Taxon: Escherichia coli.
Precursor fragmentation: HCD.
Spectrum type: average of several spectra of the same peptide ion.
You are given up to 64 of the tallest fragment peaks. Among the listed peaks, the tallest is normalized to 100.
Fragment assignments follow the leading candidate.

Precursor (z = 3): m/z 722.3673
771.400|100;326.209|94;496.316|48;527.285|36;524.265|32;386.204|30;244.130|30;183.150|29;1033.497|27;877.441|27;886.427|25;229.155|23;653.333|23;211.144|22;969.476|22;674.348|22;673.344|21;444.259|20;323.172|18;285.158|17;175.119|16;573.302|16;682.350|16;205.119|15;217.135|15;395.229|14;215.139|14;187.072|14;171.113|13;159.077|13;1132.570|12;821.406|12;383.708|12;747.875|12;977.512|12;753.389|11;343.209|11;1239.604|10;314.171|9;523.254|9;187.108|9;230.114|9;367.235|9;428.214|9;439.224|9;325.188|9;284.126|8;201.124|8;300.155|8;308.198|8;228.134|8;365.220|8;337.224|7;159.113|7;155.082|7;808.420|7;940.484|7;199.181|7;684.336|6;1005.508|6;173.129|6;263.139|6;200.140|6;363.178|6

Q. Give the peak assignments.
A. 175.119 = y1 | 343.209 = y3 | 444.259 = y4 | 573.302 = y5 | 674.348 = y6 | 771.400 = y7 | 386.204 = y7++ | 886.427 = y8 | 808.420 = b8 | 753.389 = y7-H2O | 325.188 = internal PQV | 395.229 = internal PPSI | 524.265 = internal PPSIE | 684.336 = internal PQVFDP

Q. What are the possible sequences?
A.
#1 GVPPSIEQPQVFDPTETPAR, almost certain, 99%

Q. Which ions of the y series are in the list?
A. y1, y3, y4, y5, y6, y7 and y8.

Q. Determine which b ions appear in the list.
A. b8.

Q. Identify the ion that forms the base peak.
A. The peak at m/z 771.400 belongs to y7, i.e. the last 7 residues (PTETPAR), charge 1+.